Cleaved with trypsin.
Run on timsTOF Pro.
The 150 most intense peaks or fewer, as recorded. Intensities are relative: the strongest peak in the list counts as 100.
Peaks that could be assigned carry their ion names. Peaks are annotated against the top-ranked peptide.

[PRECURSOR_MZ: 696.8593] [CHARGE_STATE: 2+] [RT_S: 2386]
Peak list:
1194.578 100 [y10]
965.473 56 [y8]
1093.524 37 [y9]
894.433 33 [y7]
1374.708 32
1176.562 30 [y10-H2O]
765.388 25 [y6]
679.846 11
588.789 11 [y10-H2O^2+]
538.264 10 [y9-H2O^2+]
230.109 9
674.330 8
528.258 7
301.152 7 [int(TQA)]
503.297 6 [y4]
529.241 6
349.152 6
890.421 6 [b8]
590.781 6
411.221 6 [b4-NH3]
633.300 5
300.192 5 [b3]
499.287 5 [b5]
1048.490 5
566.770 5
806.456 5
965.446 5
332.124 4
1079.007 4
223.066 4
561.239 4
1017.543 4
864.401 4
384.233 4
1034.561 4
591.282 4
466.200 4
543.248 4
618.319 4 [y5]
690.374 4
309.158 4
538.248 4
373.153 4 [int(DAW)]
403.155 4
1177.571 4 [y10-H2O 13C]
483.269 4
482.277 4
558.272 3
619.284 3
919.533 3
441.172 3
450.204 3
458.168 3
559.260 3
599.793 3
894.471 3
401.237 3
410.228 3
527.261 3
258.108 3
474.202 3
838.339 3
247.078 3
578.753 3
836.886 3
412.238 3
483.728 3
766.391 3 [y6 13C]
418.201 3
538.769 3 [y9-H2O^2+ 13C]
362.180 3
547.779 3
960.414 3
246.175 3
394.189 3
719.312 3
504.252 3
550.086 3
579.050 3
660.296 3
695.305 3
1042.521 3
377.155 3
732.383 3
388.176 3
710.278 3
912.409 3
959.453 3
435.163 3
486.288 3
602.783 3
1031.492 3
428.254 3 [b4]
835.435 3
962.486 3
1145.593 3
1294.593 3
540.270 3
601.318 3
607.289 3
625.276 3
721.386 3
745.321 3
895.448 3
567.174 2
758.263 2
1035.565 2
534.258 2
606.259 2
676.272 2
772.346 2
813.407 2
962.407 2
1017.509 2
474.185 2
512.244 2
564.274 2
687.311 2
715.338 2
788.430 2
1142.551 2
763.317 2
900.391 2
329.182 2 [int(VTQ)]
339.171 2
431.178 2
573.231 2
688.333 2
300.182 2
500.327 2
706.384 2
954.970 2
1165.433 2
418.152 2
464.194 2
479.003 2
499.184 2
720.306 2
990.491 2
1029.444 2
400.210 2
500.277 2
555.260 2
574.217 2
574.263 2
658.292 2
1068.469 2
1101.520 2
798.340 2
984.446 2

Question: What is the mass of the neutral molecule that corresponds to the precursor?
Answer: The value is 1391.704 Da, the product of (m/z − 1.00728) and 2.

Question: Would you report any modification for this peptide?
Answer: No, nothing to report.

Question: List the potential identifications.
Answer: VVTQAEFDAWVK [99%]